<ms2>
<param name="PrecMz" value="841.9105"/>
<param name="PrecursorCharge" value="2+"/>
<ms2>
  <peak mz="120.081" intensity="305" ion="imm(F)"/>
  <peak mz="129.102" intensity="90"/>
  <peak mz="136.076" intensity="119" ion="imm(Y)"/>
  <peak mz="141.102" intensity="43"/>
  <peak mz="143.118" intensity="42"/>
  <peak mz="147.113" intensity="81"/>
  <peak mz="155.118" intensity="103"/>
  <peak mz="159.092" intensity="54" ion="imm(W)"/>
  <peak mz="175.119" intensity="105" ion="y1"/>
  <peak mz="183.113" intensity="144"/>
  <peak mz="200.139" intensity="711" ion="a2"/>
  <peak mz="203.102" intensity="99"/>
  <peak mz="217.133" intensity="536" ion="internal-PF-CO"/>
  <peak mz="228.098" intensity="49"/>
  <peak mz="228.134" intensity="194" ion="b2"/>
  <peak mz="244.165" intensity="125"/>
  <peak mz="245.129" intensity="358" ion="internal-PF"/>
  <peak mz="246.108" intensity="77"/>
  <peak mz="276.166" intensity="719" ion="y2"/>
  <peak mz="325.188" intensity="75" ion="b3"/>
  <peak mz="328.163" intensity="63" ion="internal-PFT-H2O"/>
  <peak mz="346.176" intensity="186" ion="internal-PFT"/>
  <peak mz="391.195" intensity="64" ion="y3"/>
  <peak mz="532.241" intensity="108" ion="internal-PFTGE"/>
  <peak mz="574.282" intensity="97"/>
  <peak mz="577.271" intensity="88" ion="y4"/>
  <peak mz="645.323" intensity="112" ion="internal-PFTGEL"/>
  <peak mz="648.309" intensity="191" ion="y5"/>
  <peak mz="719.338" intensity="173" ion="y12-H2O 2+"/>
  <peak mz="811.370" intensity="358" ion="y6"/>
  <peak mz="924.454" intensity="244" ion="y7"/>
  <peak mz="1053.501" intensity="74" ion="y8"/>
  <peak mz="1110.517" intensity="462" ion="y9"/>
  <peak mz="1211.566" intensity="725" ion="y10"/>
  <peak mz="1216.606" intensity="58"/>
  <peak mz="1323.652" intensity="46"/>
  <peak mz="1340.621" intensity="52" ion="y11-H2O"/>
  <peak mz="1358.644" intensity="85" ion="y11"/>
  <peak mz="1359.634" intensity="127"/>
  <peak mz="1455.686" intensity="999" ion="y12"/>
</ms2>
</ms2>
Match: NLPFTGELYAWDTR
P(correct): 99%
Could also be: nothing close
Matched intensity: 86% | Bond coverage: 12 of 13 | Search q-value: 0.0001 | Source protein: Thimet oligopeptidase isoform X1 (thop1, A0AC58GQ34) | Protein positions: 343-356 | Organism: Danio rerio | Precursor neutral mass: 1681.806 Da

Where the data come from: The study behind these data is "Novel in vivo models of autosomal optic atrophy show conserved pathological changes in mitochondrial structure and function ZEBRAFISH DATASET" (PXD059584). Source species: Danio rerio. Sample conditions: material: larval heads. Protease used: trypsin. Acquisition was done on Q Exactive. Fragment peaks have been charge-reduced to 1+ wherever their charge could be determined.